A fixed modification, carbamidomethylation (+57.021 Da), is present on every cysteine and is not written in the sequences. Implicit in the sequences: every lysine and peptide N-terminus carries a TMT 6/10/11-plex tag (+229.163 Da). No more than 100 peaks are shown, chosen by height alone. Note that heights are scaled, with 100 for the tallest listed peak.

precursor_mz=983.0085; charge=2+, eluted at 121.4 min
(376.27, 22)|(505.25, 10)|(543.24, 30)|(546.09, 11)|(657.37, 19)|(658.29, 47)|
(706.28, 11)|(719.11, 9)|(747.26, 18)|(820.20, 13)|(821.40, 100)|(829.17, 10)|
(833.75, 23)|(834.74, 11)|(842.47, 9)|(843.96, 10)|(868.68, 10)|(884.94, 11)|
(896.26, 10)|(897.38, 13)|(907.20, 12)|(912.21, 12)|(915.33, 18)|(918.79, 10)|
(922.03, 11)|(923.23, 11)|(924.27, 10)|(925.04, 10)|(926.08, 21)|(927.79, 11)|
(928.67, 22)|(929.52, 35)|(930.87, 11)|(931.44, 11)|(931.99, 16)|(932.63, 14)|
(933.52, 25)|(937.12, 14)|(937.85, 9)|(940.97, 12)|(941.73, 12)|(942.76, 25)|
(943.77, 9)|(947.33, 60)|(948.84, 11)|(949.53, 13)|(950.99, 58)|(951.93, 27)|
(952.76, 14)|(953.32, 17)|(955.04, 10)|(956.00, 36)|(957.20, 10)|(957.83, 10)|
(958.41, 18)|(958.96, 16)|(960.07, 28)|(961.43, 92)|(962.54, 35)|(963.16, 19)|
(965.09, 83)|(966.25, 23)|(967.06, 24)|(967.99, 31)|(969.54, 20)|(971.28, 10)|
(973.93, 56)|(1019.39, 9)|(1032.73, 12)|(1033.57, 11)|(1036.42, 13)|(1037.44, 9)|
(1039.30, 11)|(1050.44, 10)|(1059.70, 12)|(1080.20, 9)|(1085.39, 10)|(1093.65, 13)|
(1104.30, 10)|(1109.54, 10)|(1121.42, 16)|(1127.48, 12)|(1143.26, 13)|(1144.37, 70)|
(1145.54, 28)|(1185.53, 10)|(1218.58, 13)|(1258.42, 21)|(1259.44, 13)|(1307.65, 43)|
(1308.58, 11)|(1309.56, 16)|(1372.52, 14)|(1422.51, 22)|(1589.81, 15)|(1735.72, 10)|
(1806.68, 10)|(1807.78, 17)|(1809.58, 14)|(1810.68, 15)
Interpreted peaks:
m/z 376.27: y1 +K
m/z 821.40: y5
m/z 1050.44: y7 +ND
m/z 1121.42: y8 +A
m/z 1307.65: y9 +W
m/z 1422.51: y10 +D
m/z 543.24: b3 +VVD
m/z 658.29: b4 +D
m/z 915.33: b6 +WA
m/z 1144.37: b8 +ND
m/z 1589.81: b12
m/z 897.38: b6-H2O
m/z 1127.48: b8-NH3
m/z 973.93: prec-H2O^2+
m/z 1145.54: b8 M+1
m/z 1308.58: y9 M+1
First choice: VVDDWANDGW[Dioxidation]GLK [probable, 90%]
Modifications: dioxidation on W10; Calculated mass: 1964.0045 Da; Error: -1.1 ppm; Intensity explained: 26%

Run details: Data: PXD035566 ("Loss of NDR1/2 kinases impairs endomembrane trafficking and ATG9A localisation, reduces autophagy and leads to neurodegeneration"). Origin (species): Mus musculus. The study asks how loss of the kinases NDR1 and NDR2 in neurons affects brain proteostasis, endocytosis and autophagy. Hippocampi from five neuron-specific Ndr1/2 double knockout mice and five control littermates at postnatal day 20 were TMT 10-plex labelled and analysed for total proteome and phosphoproteome. Only two runs are deposited: one high-pH fraction of the total proteome acquired with two fragmentation methods. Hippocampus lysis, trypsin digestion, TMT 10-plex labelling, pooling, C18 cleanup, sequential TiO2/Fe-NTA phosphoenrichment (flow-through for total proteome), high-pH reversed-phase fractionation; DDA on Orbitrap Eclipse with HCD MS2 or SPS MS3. Proteins were proteolysed with trypsin. The measurements used Orbitrap Eclipse as the mass spectrometer and CID for fragmentation. Fragment m/z values are accurate only to about 0.5.